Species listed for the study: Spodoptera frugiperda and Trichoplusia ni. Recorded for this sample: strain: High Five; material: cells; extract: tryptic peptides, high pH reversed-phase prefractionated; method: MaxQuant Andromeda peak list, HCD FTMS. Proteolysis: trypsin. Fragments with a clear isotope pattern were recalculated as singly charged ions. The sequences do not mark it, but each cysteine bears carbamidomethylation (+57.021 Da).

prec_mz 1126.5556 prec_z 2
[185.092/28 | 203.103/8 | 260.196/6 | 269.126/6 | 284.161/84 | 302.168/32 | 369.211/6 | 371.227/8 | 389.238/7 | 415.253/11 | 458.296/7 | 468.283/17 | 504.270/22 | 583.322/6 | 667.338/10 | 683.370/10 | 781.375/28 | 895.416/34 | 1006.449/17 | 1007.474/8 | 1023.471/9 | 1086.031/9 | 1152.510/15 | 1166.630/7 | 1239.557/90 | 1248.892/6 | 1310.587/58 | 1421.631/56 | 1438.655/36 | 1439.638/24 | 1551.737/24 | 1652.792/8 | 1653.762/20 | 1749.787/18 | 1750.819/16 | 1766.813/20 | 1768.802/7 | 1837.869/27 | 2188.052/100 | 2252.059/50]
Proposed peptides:
1) TTVLANTLQASEQNNYDEIK (confidence 99%)
Formula: C95H154N26O37; Explained intensity: 72%; Source protein: Endoplasmic reticulum transmembrane protein (LOC113503602, A0A7E5WL34); Location: 148-167; Measured neutral mass: 2251.097 Da; Order not fixed by the main ion series: I19-K20
Explained peaks:
| m/z | ion |
|---|---|
| 185.092 | b2-18 |
| 203.103 | b2 |
| 260.196 | y2 |
| 284.161 | b3-18 |
| 302.168 | b3 |
| 371.227 | y3-18 |
| 389.238 | y3 |
| 415.253 | b4 |
| 468.283 | b5-18 |
| 504.270 | y4 |
| 667.338 | y5 |
| 683.370 | b7-18 |
| 781.375 | y6 |
| 895.416 | y7 |
| 1006.449 | y8-17 |
| 1023.471 | y8 |
| 1152.510 | y9 |
| 1239.557 | y10 |
| 1310.587 | y11 |
| 1421.631 | y12-17 |
| 1438.655 | y12 |
| 1551.737 | y13 |
| 1652.792 | y14 |
| 1749.787 | y15-17 |
| 1766.813 | y15 |
| 1837.869 | y16 |